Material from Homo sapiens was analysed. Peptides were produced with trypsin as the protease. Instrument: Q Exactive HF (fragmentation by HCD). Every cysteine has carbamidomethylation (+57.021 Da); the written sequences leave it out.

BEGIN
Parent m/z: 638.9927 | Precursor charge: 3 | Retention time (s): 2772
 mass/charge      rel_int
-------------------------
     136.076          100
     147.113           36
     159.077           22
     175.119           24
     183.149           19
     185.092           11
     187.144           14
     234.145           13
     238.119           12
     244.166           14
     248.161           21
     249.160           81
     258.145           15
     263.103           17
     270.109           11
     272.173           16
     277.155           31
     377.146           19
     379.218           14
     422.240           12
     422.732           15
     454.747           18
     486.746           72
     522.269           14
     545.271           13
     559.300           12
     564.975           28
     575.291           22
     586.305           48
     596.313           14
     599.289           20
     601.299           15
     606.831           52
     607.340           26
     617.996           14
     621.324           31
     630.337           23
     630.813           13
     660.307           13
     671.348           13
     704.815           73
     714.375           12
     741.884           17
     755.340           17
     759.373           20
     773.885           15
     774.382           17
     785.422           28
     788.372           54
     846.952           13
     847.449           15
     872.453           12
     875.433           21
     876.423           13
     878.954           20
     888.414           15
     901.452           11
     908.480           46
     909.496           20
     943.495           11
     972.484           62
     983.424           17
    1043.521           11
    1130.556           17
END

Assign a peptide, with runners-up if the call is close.
1. ASPIKM[Oxidation]DLAPSKDM[Oxidation]GPPK, probability 99%

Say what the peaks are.
147.113 → y(1) +K
244.166 → y(2) +P
545.271 → y(5) +M[Oxidation]GP
660.307 → y(6) +D
875.433 → y(8) +SK
972.484 → y(9) +P
486.746 → y(9)²⁺
1043.521 → y(10) +A
522.269 → y(10)²⁺
773.885 → y(14)²⁺
878.954 → y(16)²⁺ +PI
586.305 → y(16)³⁺
159.077 → b(2) +AS
249.160 → b(5)²⁺ +PIK
759.373 → b(7) +M[Oxidation]D
872.453 → b(8) +L
943.495 → b(9) +A
908.480 → y(9)-CH4SO
454.747 → y(9)-CH4SO²⁺
741.884 → y(14)-CH4SO²⁺
846.952 → y(16)-CH4SO²⁺
238.119 → b(3)-H2O
876.423 → b(17)-NH3²⁺
601.299 → int. PIKM[Oxidation]D
774.382 → y(14)²⁺ isotope
847.449 → y(16)-CH4SO²⁺ isotope